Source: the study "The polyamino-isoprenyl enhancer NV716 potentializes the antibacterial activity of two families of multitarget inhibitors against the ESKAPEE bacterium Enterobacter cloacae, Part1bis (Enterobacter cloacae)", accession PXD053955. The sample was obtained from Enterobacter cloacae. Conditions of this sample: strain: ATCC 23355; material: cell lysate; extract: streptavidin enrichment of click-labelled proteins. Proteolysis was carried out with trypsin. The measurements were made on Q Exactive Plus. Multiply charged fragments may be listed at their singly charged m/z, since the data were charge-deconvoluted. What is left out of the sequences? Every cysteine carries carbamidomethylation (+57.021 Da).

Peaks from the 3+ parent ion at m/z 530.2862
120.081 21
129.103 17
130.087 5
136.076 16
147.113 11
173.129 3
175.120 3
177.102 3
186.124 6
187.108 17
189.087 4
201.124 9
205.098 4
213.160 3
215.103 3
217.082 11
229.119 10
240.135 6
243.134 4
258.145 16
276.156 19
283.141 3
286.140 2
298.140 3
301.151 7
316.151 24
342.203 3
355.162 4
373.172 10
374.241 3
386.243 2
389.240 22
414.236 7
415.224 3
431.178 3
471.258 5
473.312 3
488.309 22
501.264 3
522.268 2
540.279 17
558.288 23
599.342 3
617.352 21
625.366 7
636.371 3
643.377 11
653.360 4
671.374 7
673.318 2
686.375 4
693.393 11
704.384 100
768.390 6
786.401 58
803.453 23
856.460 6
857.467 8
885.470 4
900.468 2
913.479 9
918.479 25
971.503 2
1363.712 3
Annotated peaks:
129.103 → y1-H2O
130.087 → y1-NH3
147.113 → y1
173.129 → internal SL-CO
186.124 → b2
187.108 → internal VS
189.087 → internal SE-CO
201.124 → internal SL
213.160 → internal VI
215.103 → internal DV
217.082 → internal SE
229.119 → internal DL
243.134 → internal IE
258.145 → y2-H2O
276.156 → y2
283.141 → b3-H2O
286.140 → internal DLG
298.140 → internal SLD-H2O
301.151 → b3
316.151 → internal SLD
342.203 → internal EVI
373.172 → internal DLGS
386.243 → a4
389.240 → y3
414.236 → b4
431.178 → internal DVSE
471.258 → b5
488.309 → y4
540.279 → b6-H2O
558.288 → b6
599.342 → y5-H2O
617.352 → y5
643.377 → a7
653.360 → b7-H2O
671.374 → b7
686.375 → y6-H2O
704.384 → y6
768.390 → b8-H2O
786.401 → b8
803.453 → y7
885.470 → b9
900.468 → y8-H2O
918.479 → y8
Candidates:
* GKDLGSLDVSEVIEK (99%)
Modifications: none | Chemical formula: C68H117N17O26 | Mass error: +0.8 ppm | Intensity explained: 82% | Cleavages seen: 13 of 14 | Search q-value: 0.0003 | Stretches of unproven order: G1-K2